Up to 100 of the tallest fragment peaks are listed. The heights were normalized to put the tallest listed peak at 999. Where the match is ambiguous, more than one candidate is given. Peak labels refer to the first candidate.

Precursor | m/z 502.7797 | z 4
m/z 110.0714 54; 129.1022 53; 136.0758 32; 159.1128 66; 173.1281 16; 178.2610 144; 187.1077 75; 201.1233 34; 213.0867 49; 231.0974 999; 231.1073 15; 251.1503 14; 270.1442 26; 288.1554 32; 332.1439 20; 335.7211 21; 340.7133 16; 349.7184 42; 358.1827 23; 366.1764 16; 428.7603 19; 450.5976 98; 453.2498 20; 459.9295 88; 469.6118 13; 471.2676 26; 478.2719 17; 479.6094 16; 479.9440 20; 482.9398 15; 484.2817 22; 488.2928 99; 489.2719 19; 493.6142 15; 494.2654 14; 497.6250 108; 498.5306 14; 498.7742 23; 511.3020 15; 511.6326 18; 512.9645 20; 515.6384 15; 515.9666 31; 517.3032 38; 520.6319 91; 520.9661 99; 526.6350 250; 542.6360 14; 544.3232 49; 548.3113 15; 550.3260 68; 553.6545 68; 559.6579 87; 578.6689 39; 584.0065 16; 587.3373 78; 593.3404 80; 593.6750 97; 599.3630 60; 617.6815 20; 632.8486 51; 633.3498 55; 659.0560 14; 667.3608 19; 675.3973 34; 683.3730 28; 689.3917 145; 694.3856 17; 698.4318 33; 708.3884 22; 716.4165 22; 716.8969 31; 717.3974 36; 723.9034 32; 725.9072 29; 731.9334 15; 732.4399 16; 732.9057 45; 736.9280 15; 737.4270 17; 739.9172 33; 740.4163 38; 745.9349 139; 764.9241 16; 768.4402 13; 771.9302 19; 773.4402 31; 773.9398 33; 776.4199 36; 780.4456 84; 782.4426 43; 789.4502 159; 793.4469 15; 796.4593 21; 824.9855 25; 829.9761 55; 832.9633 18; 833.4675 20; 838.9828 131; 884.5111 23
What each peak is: immonium H at 110.0714 | internal SV-CO at 159.1128 | internal IS-CO at 173.1281 | internal SV at 187.1077 | internal IS at 201.1233 | y2-H2O at 213.0867 | y2 at 231.0974 | internal HL at 251.1503 | internal SVT-H2O at 270.1442 | internal SVT at 288.1554 | y3 at 332.1439 | b6-H2O^2 at 340.7133 | b6^2 at 349.7184 | b3 at 358.1827 | internal DHL at 366.1764 | b11^3 at 459.9295 | b4 at 471.2676 | b12^3 at 497.6250 | b13^3 at 526.6350 | b14^3 at 559.6579 | b15^3 at 593.3404 | b15^3+i at 593.6750 | b5 at 599.3630 | b10^2 at 632.8486 | b10^2+i at 633.3498 | b11^2 at 689.3917 | b6 at 698.4318 | b12-H2O^2 at 736.9280 | b12-NH3^2 at 737.4270 | b12^2 at 745.9349 | b13-H2O^2 at 780.4456 | b13^2 at 789.4502 | b14-H2O^2 at 829.9761 | b14^2 at 838.9828 | b7 at 884.5111
Candidate: SNRIKVWKDHLISVTPD (0.99)
Molecular formula: C90H146N26O26 | Precursor error: -0.2 ppm | Share of listed intensity explained: 60% | Protein: Inter-alpha-trypsin inhibitor heavy chain H5 (ITIH5, Q86UX2) | Organism: Homo sapiens | Precursor neutral mass: 2007.090 Da | Order taken from the database: S1-R3, K8-H10, P16-D17

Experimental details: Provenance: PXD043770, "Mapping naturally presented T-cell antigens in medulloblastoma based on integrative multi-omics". The sample under study is from Homo sapiens. No protease step here; the peptides were measured undigested. Run on Orbitrap Fusion Lumos, fragmented with HCD.